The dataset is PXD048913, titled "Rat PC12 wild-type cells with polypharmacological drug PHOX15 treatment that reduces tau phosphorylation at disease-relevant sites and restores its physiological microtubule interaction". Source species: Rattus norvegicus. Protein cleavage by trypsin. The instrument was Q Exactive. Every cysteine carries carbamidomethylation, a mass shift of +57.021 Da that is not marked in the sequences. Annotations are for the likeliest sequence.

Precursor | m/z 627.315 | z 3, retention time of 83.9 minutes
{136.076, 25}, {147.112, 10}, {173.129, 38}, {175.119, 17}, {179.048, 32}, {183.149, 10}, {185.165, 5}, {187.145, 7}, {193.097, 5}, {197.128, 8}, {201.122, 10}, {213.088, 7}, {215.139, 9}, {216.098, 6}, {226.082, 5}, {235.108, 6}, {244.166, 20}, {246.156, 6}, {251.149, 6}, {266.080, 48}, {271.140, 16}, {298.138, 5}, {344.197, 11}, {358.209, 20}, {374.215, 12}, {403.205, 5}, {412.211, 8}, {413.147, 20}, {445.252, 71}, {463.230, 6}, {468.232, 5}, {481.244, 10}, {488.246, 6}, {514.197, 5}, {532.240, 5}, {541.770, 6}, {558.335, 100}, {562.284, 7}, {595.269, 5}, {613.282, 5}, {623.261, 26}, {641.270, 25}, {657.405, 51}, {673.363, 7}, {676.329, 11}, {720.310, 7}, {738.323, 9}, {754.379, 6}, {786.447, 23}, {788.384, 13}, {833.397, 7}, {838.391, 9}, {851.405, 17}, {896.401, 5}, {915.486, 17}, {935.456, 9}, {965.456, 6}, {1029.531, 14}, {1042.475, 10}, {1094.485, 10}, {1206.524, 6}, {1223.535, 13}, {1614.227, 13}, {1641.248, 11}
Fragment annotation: y1 = 175.119; y2 = 246.156; y3 = 374.215; y4 = 445.252; y5 = 558.335; y6 = 657.405; y7 = 786.447; y8 = 915.486; y9 = 1029.531; b4 = 481.244; b5 = 641.270; b6 = 738.323; b7 = 851.405; b8 = 965.456; b9 = 1094.485; b10 = 1223.535; b2-H2O = 213.088; b4-H2O = 463.230; b5-H2O = 623.261; b6-H2O = 720.310; b7-H2O = 833.397; internal TL-CO = 187.145; internal TL-H2O = 197.128; internal TL = 215.139; internal LH = 251.149; internal AQA = 271.140
Candidate sequences:
  ETLHCPLNEEVIAQAR, 0.99
Chemical formula: C79H130N24O27S; Cleavages seen: 12 of 15